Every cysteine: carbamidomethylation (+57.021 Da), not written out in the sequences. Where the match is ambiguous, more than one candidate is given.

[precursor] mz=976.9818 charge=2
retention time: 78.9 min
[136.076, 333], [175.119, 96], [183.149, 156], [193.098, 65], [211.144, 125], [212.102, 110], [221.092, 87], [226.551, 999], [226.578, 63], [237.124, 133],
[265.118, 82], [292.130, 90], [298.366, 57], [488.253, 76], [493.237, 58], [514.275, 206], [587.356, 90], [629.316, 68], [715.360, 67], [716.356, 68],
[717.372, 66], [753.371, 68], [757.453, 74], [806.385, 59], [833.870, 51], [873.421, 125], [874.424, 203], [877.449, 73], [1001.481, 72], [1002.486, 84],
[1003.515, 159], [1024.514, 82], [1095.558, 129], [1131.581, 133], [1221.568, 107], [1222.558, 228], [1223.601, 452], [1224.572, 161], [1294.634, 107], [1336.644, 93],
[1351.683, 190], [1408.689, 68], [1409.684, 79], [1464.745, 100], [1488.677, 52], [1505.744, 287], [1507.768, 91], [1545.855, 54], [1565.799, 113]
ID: LGYNPNYQDMAVLEAVR (near certain, 99%)
Mods: none
Elemental formula: C86H133N23O27S
Bonds covered: 8 of 16
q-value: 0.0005
Observed mass: 1951.949 Da
Residues the ladder does not order: L1-N4, D9-M10, A11-V12, L13-V16
Assigned peaks: [(136.076, "imm Y"), (175.119, "y1"), (587.356, "y5"), (753.371, "y13²⁺"), (757.453, "y7"), (1003.515, "y9"), (1131.581, "y10"), (1294.634, "y11"), (1408.689, "y12"), (1409.684, "y12 isotope"), (1505.744, "y13")]

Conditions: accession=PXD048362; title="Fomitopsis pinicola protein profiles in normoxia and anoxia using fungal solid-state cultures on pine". Sample: Fomitopsis pinicola. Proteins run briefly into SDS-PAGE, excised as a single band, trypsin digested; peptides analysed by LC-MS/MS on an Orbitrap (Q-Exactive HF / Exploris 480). Digestion protease: trypsin. Acquired on Orbitrap Exploris 480.